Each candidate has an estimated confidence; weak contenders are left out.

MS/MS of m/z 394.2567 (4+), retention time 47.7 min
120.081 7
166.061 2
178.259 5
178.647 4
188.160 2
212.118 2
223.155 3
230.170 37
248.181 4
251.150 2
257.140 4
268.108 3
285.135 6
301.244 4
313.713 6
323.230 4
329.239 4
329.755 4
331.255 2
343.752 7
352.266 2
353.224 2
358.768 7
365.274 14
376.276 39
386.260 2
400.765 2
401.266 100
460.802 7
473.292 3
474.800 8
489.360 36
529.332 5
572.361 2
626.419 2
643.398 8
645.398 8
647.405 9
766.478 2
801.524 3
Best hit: [+229.1629]-VK[+229.1629]DFHLK[+229.1629]
Posterior probability: 99%
Close rivals: none
Modified residues: a TMT 6/10/11-plex tag on the N-terminus, a TMT 6/10/11-plex tag on K2 and a TMT 6/10/11-plex tag on K7
Calculated monoisotopic mass: 1572.9960 Da
Error: +1.1 ppm
Matched intensity: 72%
Backbone bonds with an ion: 6 of 6
Measured neutral mass: 1572.998 Da
Marked peaks:
120.081 7 imm F
166.061 2 none
178.259 5 none
178.647 4 none
188.160 2 none
212.118 2 none
223.155 3 int HL-CO
230.170 37 intact tag
248.181 4 none
251.150 2 int HL
257.140 4 int FH-CO
268.108 3 none
285.135 6 int FH
301.244 4 a1
313.713 6 y3++
323.230 4 none
329.239 4 b1
329.755 4 none
331.255 2 none
343.752 7 b2++
352.266 2 none
353.224 2 none
358.768 7 none
365.274 14 none
376.276 39 y1
386.260 2 none
400.765 2 none
401.266 100 b3++
460.802 7 none
473.292 3 int K[+229.1629]D
474.800 8 b4++
489.360 36 y2
529.332 5 none
572.361 2 none
626.419 2 y3
643.398 8 none
645.398 8 none
647.405 9 none
766.478 2 none
801.524 3 b3

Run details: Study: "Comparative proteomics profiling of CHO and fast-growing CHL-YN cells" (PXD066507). Sample species: Cricetulus griseus. Sample conditions: tmt channels: CHO-K1-IgG cells, CHL-YN-IgG cells, lung tissue (triplicates); fraction: 24. Proteins were digested with trypsin. Spectra were recorded on Orbitrap Fusion Lumos using HCD fragmentation.